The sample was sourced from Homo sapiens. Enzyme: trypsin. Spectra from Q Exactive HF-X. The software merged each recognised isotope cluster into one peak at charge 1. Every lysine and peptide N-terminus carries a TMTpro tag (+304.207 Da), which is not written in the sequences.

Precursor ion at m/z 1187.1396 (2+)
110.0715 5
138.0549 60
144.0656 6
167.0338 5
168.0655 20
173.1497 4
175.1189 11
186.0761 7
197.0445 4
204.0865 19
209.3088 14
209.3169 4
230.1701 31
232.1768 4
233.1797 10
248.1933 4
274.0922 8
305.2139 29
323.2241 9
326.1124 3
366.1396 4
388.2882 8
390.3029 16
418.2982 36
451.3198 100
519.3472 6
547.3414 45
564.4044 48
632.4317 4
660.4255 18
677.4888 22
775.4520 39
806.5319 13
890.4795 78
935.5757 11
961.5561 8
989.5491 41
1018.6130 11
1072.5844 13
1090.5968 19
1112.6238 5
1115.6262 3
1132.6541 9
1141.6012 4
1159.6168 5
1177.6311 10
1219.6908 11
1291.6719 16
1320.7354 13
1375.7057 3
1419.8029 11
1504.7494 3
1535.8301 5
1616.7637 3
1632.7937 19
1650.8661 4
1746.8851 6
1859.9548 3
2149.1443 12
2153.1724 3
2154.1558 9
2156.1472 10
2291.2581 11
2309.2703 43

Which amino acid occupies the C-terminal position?
Lysine, i.e. K.

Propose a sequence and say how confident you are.
- LELDDVTSNM(+15.99)EQ(+0.98)IIK (confidence 99%)

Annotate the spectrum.
305.21 = cleaved tag; 390.30 = a1; 418.30 = b1; 451.32 = y1; 519.35 = a2; 547.34 = b2; 564.40 = y2; 632.43 = a3; 660.43 = b3; 677.49 = y3; 775.45 = b4; 806.53 = y4; 890.48 = b5; 935.58 = y5; 961.56 = a6; 989.55 = b6; 1018.61 = y6-CH4SO; 1072.58 = b7-H2O; 1090.60 = b7; 1132.65 = y7-CH4SO; 1159.62 = b8-H2O; 1177.63 = b8; 1219.69 = y8-CH4SO; 1291.67 = b9; 1320.74 = y9-CH4SO; 1419.80 = y10-CH4SO; 1632.79 = b12-CH4SO

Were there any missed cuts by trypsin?
Zero.

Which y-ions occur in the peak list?
y1, y2, y3, y4 and y5.

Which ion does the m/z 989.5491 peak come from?
The m/z 989.5491 peak is b6, meaning the first 6 residues (LELDDV), charge 1+.

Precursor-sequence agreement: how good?
Against the calculated m/z of 1187.1394, the error is +0.2 ppm.